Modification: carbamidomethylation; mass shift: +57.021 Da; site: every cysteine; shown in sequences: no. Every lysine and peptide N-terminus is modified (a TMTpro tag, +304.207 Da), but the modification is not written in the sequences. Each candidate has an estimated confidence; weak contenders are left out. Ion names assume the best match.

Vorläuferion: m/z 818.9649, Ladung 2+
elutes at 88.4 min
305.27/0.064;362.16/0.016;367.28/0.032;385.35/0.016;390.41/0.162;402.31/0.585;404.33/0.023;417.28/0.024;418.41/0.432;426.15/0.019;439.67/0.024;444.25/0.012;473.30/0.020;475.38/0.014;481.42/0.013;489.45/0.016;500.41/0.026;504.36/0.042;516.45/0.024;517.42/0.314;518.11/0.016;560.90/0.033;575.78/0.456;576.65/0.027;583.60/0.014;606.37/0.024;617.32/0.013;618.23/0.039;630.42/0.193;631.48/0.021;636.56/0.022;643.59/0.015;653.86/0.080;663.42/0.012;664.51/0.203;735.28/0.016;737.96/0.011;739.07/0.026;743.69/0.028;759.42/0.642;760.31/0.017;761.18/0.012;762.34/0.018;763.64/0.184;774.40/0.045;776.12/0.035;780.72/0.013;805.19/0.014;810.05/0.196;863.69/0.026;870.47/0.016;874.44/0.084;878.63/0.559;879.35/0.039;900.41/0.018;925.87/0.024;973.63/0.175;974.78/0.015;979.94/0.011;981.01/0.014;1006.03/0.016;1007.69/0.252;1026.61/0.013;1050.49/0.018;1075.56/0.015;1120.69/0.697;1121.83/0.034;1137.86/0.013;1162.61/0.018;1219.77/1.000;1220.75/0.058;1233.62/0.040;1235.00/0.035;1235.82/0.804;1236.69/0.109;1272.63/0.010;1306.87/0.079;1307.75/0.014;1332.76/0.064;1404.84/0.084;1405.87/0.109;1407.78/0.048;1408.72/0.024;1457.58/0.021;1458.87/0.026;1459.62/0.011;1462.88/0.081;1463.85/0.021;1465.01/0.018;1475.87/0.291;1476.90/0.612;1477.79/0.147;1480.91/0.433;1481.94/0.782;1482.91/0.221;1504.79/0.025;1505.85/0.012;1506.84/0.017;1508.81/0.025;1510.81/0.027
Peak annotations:
390.41  a1
402.31  y4
418.41  b1
517.42  y5
560.90  y10^2
630.42  y6
631.48  y6+i
636.56  a3
664.51  b3
759.42  y7
760.31  y7+i
763.64  b4
810.05  prec-18^2
874.44  y8
878.63  b5
973.63  y9
974.78  y9+i
1007.69  b6
1120.69  y10
1121.83  y10+i
1219.77  y11
1220.75  y11+i
1235.82  b8
1236.69  b8+i
1306.87  b9
1307.75  b9+i
1405.87  b10
1462.88  b11
1463.85  b11+i
Peptide call: IVFVDEIDAVGR
Conf.: very strong, 99%
Modifications: only the fixed ones
Theoretical neutral mass: 1635.9157 Da
Error: -0.3 ppm
Protein: ATP-dependent zinc metalloprotease FtsH (ftsH, A0A5P2D8G9)
Organism: Streptomyces venezuelae
Neutral mass: 1635.915 Da
Specificity: one end was not made by the enzyme
Stretches of unproven order: none

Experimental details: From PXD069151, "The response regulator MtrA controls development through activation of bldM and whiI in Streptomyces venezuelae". Sampled organism(s): Streptomyces venezuelae. Enzyme used for proteolysis: trypsin. The instrument in this experiment was Orbitrap Eclipse; ions were fragmented by CID. Fragment m/z values are accurate only to about 0.5.